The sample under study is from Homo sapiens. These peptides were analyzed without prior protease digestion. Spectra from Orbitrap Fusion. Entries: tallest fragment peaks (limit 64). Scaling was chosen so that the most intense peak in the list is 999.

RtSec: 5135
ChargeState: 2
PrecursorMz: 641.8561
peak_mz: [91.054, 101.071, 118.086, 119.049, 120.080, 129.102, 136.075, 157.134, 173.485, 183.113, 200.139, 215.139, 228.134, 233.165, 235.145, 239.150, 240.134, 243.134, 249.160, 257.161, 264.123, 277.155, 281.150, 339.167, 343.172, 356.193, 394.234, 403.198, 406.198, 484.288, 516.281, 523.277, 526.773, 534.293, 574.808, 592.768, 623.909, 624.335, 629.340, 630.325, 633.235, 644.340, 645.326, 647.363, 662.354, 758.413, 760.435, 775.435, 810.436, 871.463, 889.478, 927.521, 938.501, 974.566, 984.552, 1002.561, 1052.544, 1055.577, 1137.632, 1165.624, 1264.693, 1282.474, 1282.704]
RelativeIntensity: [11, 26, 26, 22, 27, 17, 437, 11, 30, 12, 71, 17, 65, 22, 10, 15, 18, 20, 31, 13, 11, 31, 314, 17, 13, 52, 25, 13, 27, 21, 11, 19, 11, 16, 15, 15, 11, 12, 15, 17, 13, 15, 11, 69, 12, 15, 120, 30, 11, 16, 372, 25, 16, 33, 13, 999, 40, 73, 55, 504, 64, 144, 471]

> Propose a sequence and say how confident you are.
NLQKYIEIYV - confident

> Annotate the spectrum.
b8 = 1002.561; b9 = 1165.624; parent = 1282.704; imm. Y = 136.075; b7 = 889.478; y2 = 281.150; b6 = 760.435; y8 = 1055.577; a2 = 200.139; b2 = 228.134; a9 = 1137.632; b3 = 356.193; a8 = 974.566; internal YI-CO = 249.160; internal YI = 277.155; internal YIE = 406.198; y1 = 118.086; imm. Q = 101.071; y7 = 927.521; y3 = 394.234; b4 = 484.288; internal IE = 243.134; y4 = 523.277; b5-NH3 = 630.325; b3-NH3 = 339.167; internal IE-CO = 215.139; internal KYIE = 534.293; b7-H2O = 871.463; b9-NH3++ = 574.808; b5-H2O = 629.340; internal QK = 257.161; b8-H2O = 984.552

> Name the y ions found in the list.
y1, y2, y3, y4, y7 and y8.